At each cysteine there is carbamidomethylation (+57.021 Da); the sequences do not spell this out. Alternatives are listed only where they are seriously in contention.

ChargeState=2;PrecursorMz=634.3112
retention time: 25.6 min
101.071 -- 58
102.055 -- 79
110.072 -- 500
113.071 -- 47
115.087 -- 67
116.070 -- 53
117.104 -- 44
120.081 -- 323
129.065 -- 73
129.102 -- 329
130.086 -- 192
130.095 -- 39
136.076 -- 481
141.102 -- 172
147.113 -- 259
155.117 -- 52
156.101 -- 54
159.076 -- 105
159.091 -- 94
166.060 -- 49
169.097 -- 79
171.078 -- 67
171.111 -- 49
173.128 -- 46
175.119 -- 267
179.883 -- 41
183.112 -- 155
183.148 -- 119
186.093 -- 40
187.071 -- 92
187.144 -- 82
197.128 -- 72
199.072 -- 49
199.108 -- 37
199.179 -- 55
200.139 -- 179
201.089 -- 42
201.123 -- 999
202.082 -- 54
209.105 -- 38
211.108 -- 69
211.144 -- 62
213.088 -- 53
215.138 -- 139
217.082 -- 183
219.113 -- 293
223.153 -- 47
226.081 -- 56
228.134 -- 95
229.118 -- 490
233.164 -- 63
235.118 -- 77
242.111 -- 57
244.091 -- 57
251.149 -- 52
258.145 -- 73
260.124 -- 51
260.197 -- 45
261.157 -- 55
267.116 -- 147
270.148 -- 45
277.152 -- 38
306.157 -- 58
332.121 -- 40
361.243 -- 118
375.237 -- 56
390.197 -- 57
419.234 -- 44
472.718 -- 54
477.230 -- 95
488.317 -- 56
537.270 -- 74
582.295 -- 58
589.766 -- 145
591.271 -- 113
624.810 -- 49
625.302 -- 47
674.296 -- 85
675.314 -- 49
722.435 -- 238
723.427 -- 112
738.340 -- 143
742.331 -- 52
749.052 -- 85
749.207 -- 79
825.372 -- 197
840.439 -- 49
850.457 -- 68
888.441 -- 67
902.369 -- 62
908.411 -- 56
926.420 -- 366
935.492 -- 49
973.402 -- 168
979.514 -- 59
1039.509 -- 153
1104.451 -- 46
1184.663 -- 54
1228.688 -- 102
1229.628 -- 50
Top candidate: DIITSFNSNEK [very high, 99%]
PTMs: none; Chemical formula: C54H86N14O21; Precursor mass error: -1.1 ppm; Backbone bonds with an ion: 8 of 10; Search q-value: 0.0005; Source protein: WD repeat-containing protein, putative (PF3D7_1410300, Q8ILZ2); Protein's organism: Plasmodium falciparum
Explained peaks:
y1 147.113
y3 390.197
y4 477.230
y5 591.271
y6 738.340
y7 825.372
y8 926.420
y9 1039.509
b2 229.118
y1-H2O 129.102
y1-NH3 130.086
y2-H2O 258.145
y8-H2O 908.411
b2-H2O 211.108
a2 201.123
precursor-H2O++ 625.302
immonium E 102.055
immonium F 120.081

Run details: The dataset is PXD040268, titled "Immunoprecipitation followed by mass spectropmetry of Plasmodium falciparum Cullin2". Sample species: Plasmodium falciparum 3D7. Recorded for this sample: material: asexual blood-stage parasites (saponin-isolated); genotype: PfCullin-2-cDDHA knock-in (HA-tagged); treatment: bait PfCullin-2-HA; extract: anti-HA immunoprecipitate. The protease here was trypsin. Instrument and fragmentation method: Q Exactive HF, HCD.